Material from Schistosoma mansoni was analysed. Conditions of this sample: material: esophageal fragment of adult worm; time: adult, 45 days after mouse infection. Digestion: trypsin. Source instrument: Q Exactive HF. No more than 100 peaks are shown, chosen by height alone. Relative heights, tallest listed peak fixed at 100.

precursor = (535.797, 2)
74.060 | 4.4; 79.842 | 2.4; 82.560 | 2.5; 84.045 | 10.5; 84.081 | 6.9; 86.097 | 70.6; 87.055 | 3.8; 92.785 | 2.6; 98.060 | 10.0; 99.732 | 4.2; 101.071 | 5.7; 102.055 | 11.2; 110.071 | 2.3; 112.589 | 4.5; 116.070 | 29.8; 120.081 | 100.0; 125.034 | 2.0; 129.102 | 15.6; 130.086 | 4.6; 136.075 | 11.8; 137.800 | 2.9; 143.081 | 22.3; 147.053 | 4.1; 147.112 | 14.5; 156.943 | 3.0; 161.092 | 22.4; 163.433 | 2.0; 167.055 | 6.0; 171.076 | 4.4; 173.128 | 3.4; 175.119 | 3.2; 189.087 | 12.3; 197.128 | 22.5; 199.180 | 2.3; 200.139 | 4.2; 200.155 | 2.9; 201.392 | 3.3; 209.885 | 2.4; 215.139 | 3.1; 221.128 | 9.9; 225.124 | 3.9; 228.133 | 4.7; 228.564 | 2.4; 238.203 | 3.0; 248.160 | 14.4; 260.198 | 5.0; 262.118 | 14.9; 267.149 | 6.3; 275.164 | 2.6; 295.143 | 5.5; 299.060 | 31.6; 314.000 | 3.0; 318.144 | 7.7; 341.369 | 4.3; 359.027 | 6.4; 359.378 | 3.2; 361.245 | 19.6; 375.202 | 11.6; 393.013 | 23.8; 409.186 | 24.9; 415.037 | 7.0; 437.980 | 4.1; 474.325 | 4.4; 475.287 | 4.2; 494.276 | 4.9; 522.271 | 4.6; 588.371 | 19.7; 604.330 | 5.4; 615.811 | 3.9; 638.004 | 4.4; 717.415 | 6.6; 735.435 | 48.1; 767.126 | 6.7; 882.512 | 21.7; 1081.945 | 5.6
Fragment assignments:
147.112,y1 +K
248.160,y2 +T
361.245,y3 +L
474.325,y4 +I
588.371,y5 +N
735.435,y6 +F
882.512,y7 +F
189.087,b2 +ST
129.102,y1-18
130.086,y1-17
171.076,b2-18
318.144,b3-18
161.092,a2
197.128,int. LT-18
200.139,int. NI-28
215.139,int. LT
228.133,int. NI
262.118,int. FN
267.149,int. FF-28
295.143,int. FF
375.202,int. FNI
409.186,int. FFN
522.271,int. FFNI
74.060,T immonium
84.081,K-17 immonium
86.097,L/I immonium
87.055,N immonium
120.081,F immonium
Candidate: STFFNILTK [99%]
PTMs: none
Theoretical neutral mass: 1069.5808 Da
Explained intensity: 62%
Backbone bonds with an ion: 7 of 8
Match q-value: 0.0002
Protein: Obg-like ATPase 1 (G4VSL7)
Position in protein: 35-43
Species: Schistosoma mansoni
Precursor neutral mass: 1069.579 Da
Stretches of unproven order: S1-T2